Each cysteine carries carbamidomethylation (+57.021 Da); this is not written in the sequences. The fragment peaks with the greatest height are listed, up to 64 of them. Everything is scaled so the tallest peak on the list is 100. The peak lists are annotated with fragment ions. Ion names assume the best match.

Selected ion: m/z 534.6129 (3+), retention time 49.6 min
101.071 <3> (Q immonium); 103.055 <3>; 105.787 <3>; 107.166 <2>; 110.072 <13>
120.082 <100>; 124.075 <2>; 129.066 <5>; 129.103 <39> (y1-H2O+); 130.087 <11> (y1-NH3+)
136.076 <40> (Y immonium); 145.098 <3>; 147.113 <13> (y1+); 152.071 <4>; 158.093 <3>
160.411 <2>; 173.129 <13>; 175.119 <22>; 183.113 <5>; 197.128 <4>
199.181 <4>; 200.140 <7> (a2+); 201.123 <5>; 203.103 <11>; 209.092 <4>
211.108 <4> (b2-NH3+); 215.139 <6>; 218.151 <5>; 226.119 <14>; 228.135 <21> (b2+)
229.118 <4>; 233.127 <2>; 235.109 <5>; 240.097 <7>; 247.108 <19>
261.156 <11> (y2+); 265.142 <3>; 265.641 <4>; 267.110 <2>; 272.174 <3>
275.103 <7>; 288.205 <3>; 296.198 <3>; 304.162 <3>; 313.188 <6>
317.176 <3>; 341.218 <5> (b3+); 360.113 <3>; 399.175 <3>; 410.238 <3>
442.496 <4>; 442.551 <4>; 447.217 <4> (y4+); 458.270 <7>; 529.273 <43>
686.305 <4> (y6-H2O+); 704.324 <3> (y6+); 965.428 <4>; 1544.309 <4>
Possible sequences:
1) INLISPPYEQADNK | high, 90%
Calculated mass: 1600.8097 Da; Mass error: +4.5 ppm; Share of listed intensity explained: 30%; Cleavages seen: 6 of 13; Source protein: Sugar ABC transporter substrate-binding protein (FUT82_05780, A0AAE6M7A2); Position in protein: 65-78; Observed mass: 1600.817 Da

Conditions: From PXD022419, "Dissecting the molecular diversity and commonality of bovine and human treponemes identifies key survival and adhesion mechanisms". Sample details: material: cell pellet. enzyme=trypsin. MS instrument: Q Exactive.